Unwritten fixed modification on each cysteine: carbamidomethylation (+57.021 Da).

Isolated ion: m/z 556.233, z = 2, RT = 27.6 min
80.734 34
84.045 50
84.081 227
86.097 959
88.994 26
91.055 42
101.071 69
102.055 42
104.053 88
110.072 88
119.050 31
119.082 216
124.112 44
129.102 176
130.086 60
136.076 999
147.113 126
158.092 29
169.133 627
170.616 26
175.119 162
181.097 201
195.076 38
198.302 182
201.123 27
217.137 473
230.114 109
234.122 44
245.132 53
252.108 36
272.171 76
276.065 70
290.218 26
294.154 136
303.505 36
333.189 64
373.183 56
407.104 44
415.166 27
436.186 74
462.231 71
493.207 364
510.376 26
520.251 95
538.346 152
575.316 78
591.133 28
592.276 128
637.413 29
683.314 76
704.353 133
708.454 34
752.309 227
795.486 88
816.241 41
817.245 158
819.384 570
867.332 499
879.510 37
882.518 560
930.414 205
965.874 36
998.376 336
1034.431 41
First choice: IMDCVGCEK, probability 99%
Modifications: only the fixed ones
Explained intensity: 40%
Bond coverage: 7 of 8
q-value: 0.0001
Organism: Schistosoma mansoni
Assignments:
m/z 86.10: immonium L/I
m/z 867.33: y7
m/z 217.14: a2
m/z 493.21: y4
m/z 998.38: y8
m/z 84.08: immonium K-17
m/z 752.31: y6
m/z 129.10: y1-18
m/z 592.28: y5
m/z 147.11: y1
m/z 104.05: immonium M
m/z 436.19: y3
m/z 130.09: y1-17
m/z 245.13: b2
m/z 84.05: immonium E-18
m/z 407.10: MDC internal
m/z 102.06: immonium E

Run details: Derived from Schistosoma mansoni. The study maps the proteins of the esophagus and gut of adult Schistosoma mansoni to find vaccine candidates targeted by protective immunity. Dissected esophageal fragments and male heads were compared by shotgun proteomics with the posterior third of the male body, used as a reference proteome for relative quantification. Experimental condition: material: esophageal fragment; time: adult, 45 days after mouse infection. Protease used: trypsin.